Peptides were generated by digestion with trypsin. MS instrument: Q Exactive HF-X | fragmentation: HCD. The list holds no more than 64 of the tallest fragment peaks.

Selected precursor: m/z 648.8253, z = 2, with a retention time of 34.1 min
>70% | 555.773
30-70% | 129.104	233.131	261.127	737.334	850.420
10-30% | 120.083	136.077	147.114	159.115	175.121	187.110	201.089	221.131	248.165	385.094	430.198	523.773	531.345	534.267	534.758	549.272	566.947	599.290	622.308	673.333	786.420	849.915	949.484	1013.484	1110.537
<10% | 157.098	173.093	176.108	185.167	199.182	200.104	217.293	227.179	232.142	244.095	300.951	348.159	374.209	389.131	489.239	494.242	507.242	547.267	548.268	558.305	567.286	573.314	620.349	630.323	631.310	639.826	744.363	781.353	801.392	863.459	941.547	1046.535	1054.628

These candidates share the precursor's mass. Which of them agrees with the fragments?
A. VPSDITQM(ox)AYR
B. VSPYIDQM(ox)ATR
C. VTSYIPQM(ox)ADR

B
b and y ions matched: 4 for A, 11 for B and 2 for C.

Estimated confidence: 99%
Peak assignments: 136.077 imm(Y); 159.115 a2+; 175.121 y1+; 187.110 b2+; 348.159 internal-SPY; 374.209 internal-PYI; 489.239 internal-PYID; 494.242 y4+; 507.242 y8++; 523.773 y9-CH4SO++; 555.773 y9++; 558.305 y5-CH4SO+; 567.286 y10-CH4SO++; 599.290 y10++; 622.308 y5+; 639.826 precursor-H2O++; 673.333 y6-CH4SO+; 737.334 y6+; 786.420 y7-CH4SO+; 850.420 y7+; 949.484 y8-CH4SO+; 1013.484 y8+; 1046.535 y9-CH4SO+; 1110.537 y9+